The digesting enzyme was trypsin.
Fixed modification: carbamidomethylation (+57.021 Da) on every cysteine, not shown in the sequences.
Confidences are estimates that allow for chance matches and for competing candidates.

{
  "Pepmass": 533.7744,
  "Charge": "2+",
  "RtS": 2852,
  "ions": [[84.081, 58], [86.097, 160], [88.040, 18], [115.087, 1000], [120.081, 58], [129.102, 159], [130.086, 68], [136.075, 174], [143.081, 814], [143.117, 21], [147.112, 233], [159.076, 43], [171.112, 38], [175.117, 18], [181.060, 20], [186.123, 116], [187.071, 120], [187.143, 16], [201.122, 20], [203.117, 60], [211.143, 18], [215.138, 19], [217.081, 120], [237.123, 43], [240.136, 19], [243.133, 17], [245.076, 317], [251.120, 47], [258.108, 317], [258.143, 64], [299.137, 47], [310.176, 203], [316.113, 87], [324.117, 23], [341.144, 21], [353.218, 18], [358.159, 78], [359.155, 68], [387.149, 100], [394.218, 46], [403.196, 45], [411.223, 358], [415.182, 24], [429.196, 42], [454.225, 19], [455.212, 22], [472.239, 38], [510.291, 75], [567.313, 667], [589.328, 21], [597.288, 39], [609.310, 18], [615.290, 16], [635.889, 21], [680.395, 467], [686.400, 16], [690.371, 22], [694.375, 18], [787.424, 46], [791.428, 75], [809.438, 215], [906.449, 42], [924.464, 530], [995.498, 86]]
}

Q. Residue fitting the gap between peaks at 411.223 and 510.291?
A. The distance between the peaks is 99.068, which fits the residue mass of valine (V), 99.068.

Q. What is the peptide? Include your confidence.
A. AADELGVTYK
Confidence: 99%

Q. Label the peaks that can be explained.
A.
y1 +K: 147.112
y2 +Y: 310.176
y3 +T: 411.223
y4 +V: 510.291
y5 +G: 567.313
y6 +L: 680.395
y7 +E: 809.438
y8 +D: 924.464
y9 +A: 995.498
b2 +AA: 143.081
b3 +D: 258.108
b4 +E: 387.149
y1-H2O: 129.102
y1-NH3: 130.086
y7-H2O: 791.428
y8-H2O: 906.449
y8-NH3++: 454.225
a2: 115.087
a4: 359.155
int(LG-CO): 143.117
int(AD-CO): 159.076
int(LG): 171.112
int(AD): 187.071
int(VT): 201.122
int(EL-CO): 215.138
int(DE-CO): 217.081
int(GVT-H2O): 240.136
int(EL): 243.133
int(DE): 245.076
int(GVT): 258.143
int(ADE): 316.113
int(DEL): 358.159
int(DELG): 415.182
int(ADEL): 429.196
immonium K-NH3: 84.081
immonium L/I: 86.097
immonium D: 88.040
immonium Y: 136.075

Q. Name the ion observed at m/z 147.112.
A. m/z: 147.112 | Ion: y1 | Description: the last residue (K), charge 1+

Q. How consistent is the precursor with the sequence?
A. Error in ppm: 0.0 (calculated m/z 533.7744).